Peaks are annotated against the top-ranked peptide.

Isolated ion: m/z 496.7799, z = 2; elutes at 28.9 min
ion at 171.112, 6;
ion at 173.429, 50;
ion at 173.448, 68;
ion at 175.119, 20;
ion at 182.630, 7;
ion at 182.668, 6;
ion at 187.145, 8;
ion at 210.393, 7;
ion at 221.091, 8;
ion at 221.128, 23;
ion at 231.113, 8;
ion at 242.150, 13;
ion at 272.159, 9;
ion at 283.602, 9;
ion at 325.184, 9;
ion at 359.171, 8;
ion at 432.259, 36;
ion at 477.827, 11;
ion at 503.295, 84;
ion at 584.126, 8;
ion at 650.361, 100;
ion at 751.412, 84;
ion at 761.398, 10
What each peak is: [(175.119, "y1 +R"), (432.259, "y4 +SGL"), (503.295, "y5 +A"), (650.361, "y6 +F"), (751.412, "y7 +T"), (242.150, "b3 +AGL"), (171.112, "int(GL)"), (272.159, "int(GLT)")]
Potential peptides:
#1 AGLTFASGLR (firm, 99%)
Formula: C44H73N13O13 | Calculated monoisotopic mass: 991.5451 Da | Error: +0.2 ppm | Matched intensity: 59% | Order not fixed by the main ion series: A1-L3, S7-L9

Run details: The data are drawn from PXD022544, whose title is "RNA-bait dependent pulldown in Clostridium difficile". The sample was prepared from Clostridioides difficile 630. Experimental condition: strain: 630; material: cell lysate; extract: RNA-bait pull-down eluate (streptavidin beads). Protein digestion was performed with trypsin. The fragmentation method was HCD, and the measurements were made on Orbitrap Fusion.